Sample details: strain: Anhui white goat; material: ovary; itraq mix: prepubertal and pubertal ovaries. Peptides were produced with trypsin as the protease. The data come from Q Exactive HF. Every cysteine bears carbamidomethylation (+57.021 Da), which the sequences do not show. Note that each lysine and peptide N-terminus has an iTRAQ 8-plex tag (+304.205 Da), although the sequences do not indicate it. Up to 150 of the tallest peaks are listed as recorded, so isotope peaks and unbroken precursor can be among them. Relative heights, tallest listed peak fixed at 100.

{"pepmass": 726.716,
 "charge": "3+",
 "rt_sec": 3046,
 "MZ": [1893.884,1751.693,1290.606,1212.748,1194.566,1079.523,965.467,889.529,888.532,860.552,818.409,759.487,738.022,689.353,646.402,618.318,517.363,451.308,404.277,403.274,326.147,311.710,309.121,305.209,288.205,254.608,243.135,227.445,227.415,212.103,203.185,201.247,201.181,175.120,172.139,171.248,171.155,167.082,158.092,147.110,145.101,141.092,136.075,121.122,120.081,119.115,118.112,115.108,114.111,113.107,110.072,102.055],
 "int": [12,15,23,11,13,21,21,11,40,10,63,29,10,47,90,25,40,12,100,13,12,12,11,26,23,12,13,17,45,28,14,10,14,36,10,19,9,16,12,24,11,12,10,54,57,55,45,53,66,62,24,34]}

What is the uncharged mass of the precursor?
Evaluating 3 × (m/z − 1.00728) gives 2177.126 Da.

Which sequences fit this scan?
VLELEPNNFEASNELR
Posterior probability: 99%
Alternatives: none in contention

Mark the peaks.
ion	m/z
y1	175.120
y2	288.205
y5	618.318
y6	689.353
y7	818.409
y8	965.467
y9	1079.523
y11	1290.606
b1	404.277
b2	517.363
b3	646.402
b4	759.487
b5	888.532
y1-NH3	158.092
int(PN)	212.103
int(LE)	243.135
int(PNN)	326.147
imm E	102.055
cleaved tag	305.209
reporter ion	113.107
reporter ion	114.111
reporter ion	115.108
reporter ion	118.112
reporter ion	119.115
reporter ion	121.122
b5 isotope	889.529

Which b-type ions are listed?
b1, b2, b3, b4 and b5.

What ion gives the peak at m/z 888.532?
The m/z 888.532 peak is b5, meaning the first 5 residues (VLELE), charge 1+.

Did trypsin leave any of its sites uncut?
No, none.